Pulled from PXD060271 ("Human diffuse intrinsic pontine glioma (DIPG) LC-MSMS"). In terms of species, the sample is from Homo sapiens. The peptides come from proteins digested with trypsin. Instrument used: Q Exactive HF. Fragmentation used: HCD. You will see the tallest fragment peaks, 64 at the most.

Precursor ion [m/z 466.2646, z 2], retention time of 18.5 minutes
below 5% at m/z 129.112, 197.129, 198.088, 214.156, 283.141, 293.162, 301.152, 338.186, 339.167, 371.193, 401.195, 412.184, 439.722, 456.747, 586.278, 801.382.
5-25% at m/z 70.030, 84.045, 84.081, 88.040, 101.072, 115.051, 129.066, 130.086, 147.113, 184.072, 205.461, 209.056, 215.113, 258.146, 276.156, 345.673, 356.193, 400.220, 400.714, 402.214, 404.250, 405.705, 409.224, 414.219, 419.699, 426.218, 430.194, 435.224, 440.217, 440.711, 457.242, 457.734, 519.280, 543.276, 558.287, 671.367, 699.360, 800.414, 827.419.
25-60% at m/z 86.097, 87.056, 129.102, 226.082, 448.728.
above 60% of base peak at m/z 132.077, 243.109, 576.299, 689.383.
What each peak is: 147.113 is y1 +K, 276.156 is y2 +E, 404.250 is y3 +K, 519.280 is y4 +D, 576.299 is y5 +G, 689.383 is y6 +L, 402.214 is y7 2+ +N, 129.102 is y1-H2O, 130.086 is y1-NH3, 258.146 is y2-H2O, 558.287 is y5-H2O, 671.367 is y6-H2O, 301.152 is int(GDK), 430.194 is int(GDKE), 84.045 is Imm-E-H2O, 84.081 is Imm-K-NH3, 86.097 is Imm-L/I, 87.056 is Imm-N, 88.040 is Imm-D
Putative IDs: {"KNLGDKEK": "almost certain, 99%"}
Modified residues: none
Molecular formula: C39H70N12O14
Share of listed intensity explained: 42%
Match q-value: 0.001
Protein: Zinc finger protein 608 (ZNF608, Q9ULD9)
Order not fixed by the main ion series: none